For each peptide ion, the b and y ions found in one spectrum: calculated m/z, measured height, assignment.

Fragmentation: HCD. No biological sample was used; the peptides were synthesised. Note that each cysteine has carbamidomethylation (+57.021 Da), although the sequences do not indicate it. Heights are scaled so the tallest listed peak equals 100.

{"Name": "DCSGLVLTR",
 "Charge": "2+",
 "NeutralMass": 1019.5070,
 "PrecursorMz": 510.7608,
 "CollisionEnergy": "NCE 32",
 "peakList": [[175.119, 7, "y1+"], [276.065, 22, "b2+"], [276.167, 9, "y2+"], [363.097, 2, "b3+"], [389.251, 23, "y3+"], [420.118, 3, "b4+"], [453.247, 2, "y8++"], [488.319, 34, "y4+"], [533.202, 3, "b5+"], [601.403, 11, "y5+"], [632.271, 1, "b6+"], [658.425, 42, "y6+"], [745.457, 100, "y7+"]]}

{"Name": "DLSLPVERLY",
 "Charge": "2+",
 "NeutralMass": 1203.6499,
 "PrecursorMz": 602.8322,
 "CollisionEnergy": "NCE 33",
 "peakList": [[182.081, 3, "y1+"], [229.118, 40, "b2+"], [316.150, 47, "b3+"], [388.719, 48, "y6++"], [429.234, 1, "b4+"], [445.261, 3, "y7++"], [451.266, 5, "y3+"], [580.309, 5, "y4+"], [679.377, 5, "y5+"], [776.430, 100, "y6+"], [889.514, 5, "y7+"], [976.546, 13, "y8+"]]}

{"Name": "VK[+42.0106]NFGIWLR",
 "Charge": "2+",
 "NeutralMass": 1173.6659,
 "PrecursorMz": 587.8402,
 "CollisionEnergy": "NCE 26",
 "peakList": [[175.119, 5, "y1+"], [270.181, 48, "b2+"], [288.203, 6, "y2+"], [384.224, 13, "b3+"], [474.282, 18, "y3+"], [531.293, 7, "b4+"], [538.306, 22, "y8++"], [644.388, 26, "y5+"], [701.398, 2, "b6+"], [791.456, 21, "y6+"], [887.477, 1, "b7+"], [905.499, 100, "y7+"], [1075.605, 5, "y8+"]]}

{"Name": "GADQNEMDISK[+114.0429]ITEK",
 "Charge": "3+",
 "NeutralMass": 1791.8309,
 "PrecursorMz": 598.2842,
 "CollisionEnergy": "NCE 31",
 "peakList": [[129.066, 51, "b2+"], [147.113, 27, "y1+"], [244.093, 83, "b3+"], [276.155, 13, "y2+"], [366.716, 5, "y5++"], [372.151, 6, "b4+"], [377.203, 57, "y3+"], [410.232, 15, "y6++"], [466.774, 13, "y7++"], [490.287, 42, "y4+"], [524.288, 5, "y8++"], [589.808, 10, "y9++"], [615.237, 10, "b6+"], [654.329, 5, "y10++"], [711.351, 20, "y11++"], [732.425, 28, "y5+"], [819.457, 100, "y6+"], [832.893, 12, "y13++"], [861.304, 8, "b8+"], [932.541, 27, "y7+"], [1047.568, 45, "y8+"], [1178.609, 28, "y9+"]]}

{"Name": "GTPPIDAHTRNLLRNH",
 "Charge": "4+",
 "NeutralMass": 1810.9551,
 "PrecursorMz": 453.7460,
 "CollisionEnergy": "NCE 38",
 "peakList": [[156.077, 92, "y1+"], [159.076, 40, "b2+"], [270.120, 10, "y2+"], [270.156, 1, "y4++"], [341.865, 3, "y8+++"], [387.551, 6, "y9+++"], [411.230, 9, "y10+++"], [426.221, 5, "y3+"], [449.573, 6, "y11+++"], [461.770, 3, "y7++"], [487.267, 8, "y12+++"], [512.294, 24, "y8++"], [519.618, 24, "y13+++"], [539.305, 21, "y4+"], [551.969, 5, "y14+++"], [580.823, 14, "y9++"], [616.342, 67, "y10++"], [652.389, 3, "y5+"], [673.855, 100, "y11++"], [693.878, 2, "b13++"], [730.397, 63, "y12++"], [766.432, 5, "y6+"], [771.929, 1, "b14++"], [778.924, 45, "y13++"]]}

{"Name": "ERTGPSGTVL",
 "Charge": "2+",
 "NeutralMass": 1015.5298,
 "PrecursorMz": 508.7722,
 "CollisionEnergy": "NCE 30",
 "peakList": [[132.102, 28, "y1+"], [231.170, 26, "y2+"], [286.151, 4, "b2+"], [314.656, 5, "b6++"], [343.167, 3, "b7++"], [387.199, 1, "b3+"], [393.691, 16, "b8++"], [443.225, 3, "b9++"], [444.220, 4, "b4+"], [541.273, 1, "b5+"], [573.324, 1, "y6+"], [628.305, 11, "b6+"], [685.326, 15, "b7+"], [786.374, 100, "b8+"], [885.442, 47, "b9+"]]}

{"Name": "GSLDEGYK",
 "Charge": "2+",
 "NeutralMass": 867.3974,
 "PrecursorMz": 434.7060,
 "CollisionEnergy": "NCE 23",
 "peakList": [[145.061, 36, "b2+"], [147.113, 7, "y1+"], [258.145, 3, "b3+"], [310.176, 3, "y2+"], [362.679, 59, "y6++"], [367.198, 11, "y3+"], [373.172, 4, "b4+"], [406.195, 22, "y7++"], [496.240, 19, "y4+"], [502.214, 1, "b5+"], [611.267, 100, "y5+"], [722.299, 1, "b7+"], [724.351, 86, "y6+"]]}

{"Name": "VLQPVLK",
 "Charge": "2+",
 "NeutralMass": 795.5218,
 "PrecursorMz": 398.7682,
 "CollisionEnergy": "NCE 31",
 "peakList": [[147.113, 24, "y1+"], [213.160, 27, "b2+"], [228.663, 1, "y4++"], [260.197, 54, "y2+"], [341.218, 3, "b3+"], [359.265, 13, "y3+"], [438.271, 13, "b4+"], [456.318, 100, "y4+"], [584.377, 12, "y5+"], [697.461, 27, "y6+"]]}

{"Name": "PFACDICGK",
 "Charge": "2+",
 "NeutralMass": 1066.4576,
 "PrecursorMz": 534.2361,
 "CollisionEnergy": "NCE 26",
 "peakList": [[147.113, 4, "y1+"], [204.134, 9, "y2+"], [245.128, 36, "b2+"], [316.166, 13, "b3+"], [364.165, 13, "y3+"], [412.175, 1, "y7++"], [476.196, 3, "b4+"], [477.249, 12, "y4+"], [485.710, 7, "y8++"], [591.223, 10, "b5+"], [592.276, 8, "y5+"], [704.307, 3, "b6+"], [752.307, 27, "y6+"], [823.344, 100, "y7+"], [864.338, 3, "b7+"], [970.412, 46, "y8+"]]}